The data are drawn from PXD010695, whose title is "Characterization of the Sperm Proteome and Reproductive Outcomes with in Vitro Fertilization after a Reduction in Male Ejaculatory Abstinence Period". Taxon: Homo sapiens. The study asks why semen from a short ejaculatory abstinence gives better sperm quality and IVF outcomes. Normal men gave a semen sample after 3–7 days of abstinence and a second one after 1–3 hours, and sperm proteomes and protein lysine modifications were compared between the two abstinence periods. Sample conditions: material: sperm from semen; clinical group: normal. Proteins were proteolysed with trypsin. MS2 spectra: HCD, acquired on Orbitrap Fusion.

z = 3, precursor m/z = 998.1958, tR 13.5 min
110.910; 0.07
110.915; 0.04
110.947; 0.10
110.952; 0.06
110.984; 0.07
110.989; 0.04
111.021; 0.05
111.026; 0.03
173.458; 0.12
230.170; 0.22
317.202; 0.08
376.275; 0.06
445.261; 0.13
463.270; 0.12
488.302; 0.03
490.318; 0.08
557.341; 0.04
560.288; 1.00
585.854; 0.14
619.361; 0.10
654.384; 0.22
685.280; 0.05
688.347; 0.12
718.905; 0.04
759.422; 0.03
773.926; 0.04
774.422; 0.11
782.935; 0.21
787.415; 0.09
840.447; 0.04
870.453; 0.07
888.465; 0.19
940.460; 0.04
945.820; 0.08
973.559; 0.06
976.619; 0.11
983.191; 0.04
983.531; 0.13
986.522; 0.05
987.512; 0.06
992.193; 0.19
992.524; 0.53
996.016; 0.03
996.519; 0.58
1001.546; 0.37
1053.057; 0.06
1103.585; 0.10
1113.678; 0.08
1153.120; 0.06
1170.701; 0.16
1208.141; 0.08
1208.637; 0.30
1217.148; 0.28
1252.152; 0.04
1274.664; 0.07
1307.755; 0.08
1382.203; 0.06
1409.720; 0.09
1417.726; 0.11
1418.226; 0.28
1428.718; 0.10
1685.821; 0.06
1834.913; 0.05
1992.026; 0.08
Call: (+229.16)-SQN(+0.98)QVTIPSQDQEHGHK(+229.16)ENK(+229.16) [high]
Modifications: a TMT 6/10/11-plex tag on the N-terminus, deamidation on N3, a TMT 6/10/11-plex tag on K17 and a TMT 6/10/11-plex tag on K20
Precursor mass error: +1.2 ppm
Intensity explained: 80%
Backbone bonds with an ion: 17 of 19
Protein match: Semenogelin-2 (SEMG2, Q02383)
Protein positions: 446-465
Species: Homo sapiens
Residues the ladder does not order: P8-Q10
Peak labels: b3 = 560.288, y13^2 = 996.519, p-NH3^3 = 992.524, b7 = 1001.546, y17-NH3^2 = 1208.637, y17^2 = 1217.148, cleaved tag = 230.170, y7^2 = 654.384, y9^2 = 782.935, p-H2O^3 = 992.193, b6 = 888.465, y6 = 1170.701, y6^2 = 585.854, b2 = 445.261, b7-H2O = 983.531, b4 = 688.347, y4 = 976.619, y9-NH3^2 = 774.422, b11 = 1428.718, y3 = 619.361, y15^2 = 1103.585, b5 = 787.415, y7 = 1307.755, y5 = 1113.678, y2 = 490.318, y13 = 1992.026, y17-H2O^2 = 1208.141, b1 = 317.202, y18^2 = 1274.664, b6-H2O = 870.453, y13-H2O^2 = 987.512, y14^2 = 1053.057, y1 = 376.275, b13 = 1685.821, y16^2 = 1153.120, PSQDQE internal = 685.280, b15^2 = 940.460, y5^2 = 557.341, y10^2 = 840.447, y8^2 = 718.905, y9-H2O^2 = 773.926, a5 = 759.422